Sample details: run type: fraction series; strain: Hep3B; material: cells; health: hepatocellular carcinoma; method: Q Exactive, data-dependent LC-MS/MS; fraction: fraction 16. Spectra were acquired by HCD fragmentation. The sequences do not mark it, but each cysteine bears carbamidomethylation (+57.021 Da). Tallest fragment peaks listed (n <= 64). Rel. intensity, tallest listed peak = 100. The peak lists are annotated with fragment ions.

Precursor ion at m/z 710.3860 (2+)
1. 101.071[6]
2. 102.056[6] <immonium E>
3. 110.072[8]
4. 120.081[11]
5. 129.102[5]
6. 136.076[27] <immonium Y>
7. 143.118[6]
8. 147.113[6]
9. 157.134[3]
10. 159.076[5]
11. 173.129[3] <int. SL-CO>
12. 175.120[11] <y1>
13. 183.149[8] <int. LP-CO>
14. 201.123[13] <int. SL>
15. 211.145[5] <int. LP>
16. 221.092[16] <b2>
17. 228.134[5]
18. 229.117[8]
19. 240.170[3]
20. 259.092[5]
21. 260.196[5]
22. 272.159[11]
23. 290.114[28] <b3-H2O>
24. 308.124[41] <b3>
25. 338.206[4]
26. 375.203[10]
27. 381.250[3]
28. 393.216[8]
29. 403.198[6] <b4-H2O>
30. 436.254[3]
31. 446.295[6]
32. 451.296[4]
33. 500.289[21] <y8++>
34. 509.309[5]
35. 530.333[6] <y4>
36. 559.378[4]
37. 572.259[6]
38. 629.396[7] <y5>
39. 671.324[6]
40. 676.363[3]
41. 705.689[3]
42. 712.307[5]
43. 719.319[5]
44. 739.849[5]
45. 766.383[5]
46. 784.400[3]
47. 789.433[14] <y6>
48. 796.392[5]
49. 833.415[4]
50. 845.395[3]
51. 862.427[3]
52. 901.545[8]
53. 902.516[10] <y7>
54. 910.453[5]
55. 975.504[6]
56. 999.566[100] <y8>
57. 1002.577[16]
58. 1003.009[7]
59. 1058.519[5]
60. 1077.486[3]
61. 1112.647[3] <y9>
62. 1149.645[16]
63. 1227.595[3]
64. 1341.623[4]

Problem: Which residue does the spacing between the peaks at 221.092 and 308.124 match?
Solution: A gap of 87.032 fits serine (S), residue mass 87.032.

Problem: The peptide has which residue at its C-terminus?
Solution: That is arginine (R).

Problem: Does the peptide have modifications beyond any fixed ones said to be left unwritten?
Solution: No.

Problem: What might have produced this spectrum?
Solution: YGSLPLCVLLER (prob. 0.99)

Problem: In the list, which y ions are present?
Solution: y1, y4, y5, y6, y7, y8 and y9.

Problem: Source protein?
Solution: CAAX prenyl protease 2 (RCE1, Q9Y256), residues 308 to 319.

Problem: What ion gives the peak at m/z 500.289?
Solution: Peak m/z 500.289 -> y8++: the last 8 residues (PLCVLLER), charge 2+.

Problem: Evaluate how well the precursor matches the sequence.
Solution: Since the calculated m/z is 710.3869, the error works out to -1.2 ppm.